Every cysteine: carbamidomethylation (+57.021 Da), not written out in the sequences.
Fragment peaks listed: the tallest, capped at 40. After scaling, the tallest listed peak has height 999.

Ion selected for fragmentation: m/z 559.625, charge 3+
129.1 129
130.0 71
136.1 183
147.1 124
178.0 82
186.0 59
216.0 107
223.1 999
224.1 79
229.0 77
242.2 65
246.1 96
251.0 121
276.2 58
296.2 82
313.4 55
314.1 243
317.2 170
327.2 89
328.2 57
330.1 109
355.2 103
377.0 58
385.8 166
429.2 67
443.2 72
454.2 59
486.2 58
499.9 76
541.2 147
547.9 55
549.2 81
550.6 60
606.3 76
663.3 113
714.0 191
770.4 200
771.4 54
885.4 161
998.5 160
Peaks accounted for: 147.1 -> y1 +K | 276.2 -> y2 +E | 486.2 -> y4 +PI | 770.4 -> y6 +QR | 385.8 -> y6 2+ | 885.4 -> y7 +D | 443.2 -> y7 2+ | 998.5 -> y8 +I | 499.9 -> y8 2+ | 549.2 -> y9 2+ +V | 606.3 -> y10 2+ +N | 663.3 -> y11 2+ +N | 714.0 -> y12 2+ +T | 251.0 -> b2 +SY | 454.2 -> b8 2+ | 129.1 -> y1-H2O | 223.1 -> a2 | 136.1 -> imm Y | 771.4 -> y6 isotope
Putative peptide: SYTNNVIDQRPIEK
Probability: 0.99
Not ruled out: none in contention
Mods: none; Theoretical neutral mass: 1675.8529 Da; Bonds covered: 10 of 13; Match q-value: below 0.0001; Protein: Uncharacterized protein (SPN3US_0214, G5DEV7); Location: 138-151; Precursor neutral mass: 1675.853 Da; Order not shown by the fragments: S1-Y2, Q9-R10, P11-I12

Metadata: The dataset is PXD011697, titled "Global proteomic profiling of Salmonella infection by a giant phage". Sample species: Salmonella phage SPN3US. Sample details: material: cells; medium: M9CA medium with glucose. Protease: trypsin. Which instrument? Orbitrap Fusion Lumos. Fragments were measured at unit resolution, so match them within 0.5 m/z.